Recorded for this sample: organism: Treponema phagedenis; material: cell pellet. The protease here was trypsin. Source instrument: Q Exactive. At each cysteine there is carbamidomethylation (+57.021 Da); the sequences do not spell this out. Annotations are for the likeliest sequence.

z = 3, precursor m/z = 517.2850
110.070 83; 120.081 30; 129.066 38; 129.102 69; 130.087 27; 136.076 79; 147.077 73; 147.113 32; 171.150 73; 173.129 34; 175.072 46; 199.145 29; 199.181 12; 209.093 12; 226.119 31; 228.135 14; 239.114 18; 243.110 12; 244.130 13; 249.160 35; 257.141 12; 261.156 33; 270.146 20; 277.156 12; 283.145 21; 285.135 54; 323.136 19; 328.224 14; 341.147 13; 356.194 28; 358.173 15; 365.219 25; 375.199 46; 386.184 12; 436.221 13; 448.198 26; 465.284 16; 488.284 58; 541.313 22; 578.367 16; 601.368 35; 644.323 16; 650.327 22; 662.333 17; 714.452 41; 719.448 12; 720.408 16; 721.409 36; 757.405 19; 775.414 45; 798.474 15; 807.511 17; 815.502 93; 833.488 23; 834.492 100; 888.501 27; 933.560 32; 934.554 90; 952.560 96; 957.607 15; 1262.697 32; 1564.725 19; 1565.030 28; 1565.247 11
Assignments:
147.113 → y1
261.156 → y2
375.199 → y3
488.284 → y4
601.368 → y5
714.452 → y6
815.502 → y7
952.560 → y8
1262.697 → y10
175.072 → b2
129.102 → y1-H2O
130.087 → y1-NH3
244.130 → y2-NH3
358.173 → y3-NH3
798.474 → y7-NH3
934.554 → y8-H2O
541.313 → y9-H2O^2+
270.146 → b3-H2O
147.077 → a2
228.135 → int. LN
239.114 → int. HT
249.160 → int. LY-CO
257.141 → int. FH-CO
277.156 → int. LY
285.135 → int. FH
328.224 → int. TLL
386.184 → int. FHT
448.198 → int. YFH
465.284 → int. HTLL
110.070 → Imm-H
120.081 → Imm-F
136.076 → Imm-Y
Best match: SSLYFHTLLLNNK
Confidence: firm, 99%
Competing matches: none
Formula: C72H112N18O20
Calculated mass: 1548.8300 Da
Precursor mass error: +2.0 ppm
Protein match: Aspartate--ammonia ligase (asnA, A0AAE6IU00)
Position in protein: 285-297
Residues the ladder does not order: Y4-F5